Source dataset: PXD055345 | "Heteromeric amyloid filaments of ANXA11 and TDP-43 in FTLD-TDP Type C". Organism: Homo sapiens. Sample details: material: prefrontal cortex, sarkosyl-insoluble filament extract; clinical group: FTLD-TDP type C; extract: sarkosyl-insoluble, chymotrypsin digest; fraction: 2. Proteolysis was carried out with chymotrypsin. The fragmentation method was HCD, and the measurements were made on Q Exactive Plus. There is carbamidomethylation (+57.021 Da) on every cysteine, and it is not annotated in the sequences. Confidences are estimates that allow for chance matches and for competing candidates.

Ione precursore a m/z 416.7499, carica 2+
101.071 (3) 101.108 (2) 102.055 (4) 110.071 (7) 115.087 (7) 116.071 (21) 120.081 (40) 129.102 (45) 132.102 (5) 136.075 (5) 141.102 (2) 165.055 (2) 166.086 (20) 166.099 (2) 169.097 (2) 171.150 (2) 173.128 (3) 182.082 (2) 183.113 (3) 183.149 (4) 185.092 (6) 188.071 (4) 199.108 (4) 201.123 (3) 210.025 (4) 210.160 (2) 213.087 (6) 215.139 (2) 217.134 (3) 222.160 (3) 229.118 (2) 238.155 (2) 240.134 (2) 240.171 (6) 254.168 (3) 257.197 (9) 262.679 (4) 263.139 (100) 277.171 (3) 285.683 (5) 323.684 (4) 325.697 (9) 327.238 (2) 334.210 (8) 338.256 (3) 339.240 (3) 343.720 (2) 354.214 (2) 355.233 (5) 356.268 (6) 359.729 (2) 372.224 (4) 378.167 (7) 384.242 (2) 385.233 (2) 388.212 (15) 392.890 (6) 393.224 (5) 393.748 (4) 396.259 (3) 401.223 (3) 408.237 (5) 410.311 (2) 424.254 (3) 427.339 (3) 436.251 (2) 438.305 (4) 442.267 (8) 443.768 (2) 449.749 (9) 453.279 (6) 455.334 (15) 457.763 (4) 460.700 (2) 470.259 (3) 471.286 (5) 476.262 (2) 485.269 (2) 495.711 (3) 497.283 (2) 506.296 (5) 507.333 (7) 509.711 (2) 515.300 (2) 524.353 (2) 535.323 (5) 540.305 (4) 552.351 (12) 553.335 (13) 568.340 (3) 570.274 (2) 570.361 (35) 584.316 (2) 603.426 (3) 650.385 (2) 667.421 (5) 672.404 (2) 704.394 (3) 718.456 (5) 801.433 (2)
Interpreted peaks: 166.086: y(1) +F, 263.139: y(2) +P, 378.167: y(3) +D, 704.394: y(6) +KVV, 257.197: b(2) +KK, 356.268: b(3) +V, 455.334: b(4) +V, 570.361: b(5) +D, 285.683: b(5)²⁺, 334.210: b(6)²⁺ +P, 240.171: b(2)-NH3, 338.256: b(3)-H2O, 339.240: b(3)-NH3, 438.305: b(4)-NH3, 552.351: b(5)-H2O, 553.335: b(5)-NH3, 277.171: b(5)-NH3²⁺, 650.385: b(6)-NH3, 325.697: b(6)-NH3²⁺, 101.108: a(1), 427.339: a(4), 408.237: precursor-NH3²⁺, 185.092: internal DP-CO, 213.087: internal DP, 327.238: internal KVV, 442.267: internal KVVD, 120.081: immonium F
Proposed peptides:
  KKVVDPF	firm
Modified residues: none
Elemental formula: C40H65N9O10
Backbone bonds with an ion: 6 of 6
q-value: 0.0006
Protein match: Small ribosomal subunit protein eS1 (RPS3A, P61247)
Organism: Homo sapiens
Measured neutral mass: 831.485 Da
Cleavage: one end was not made by the enzyme
Order taken from the database: none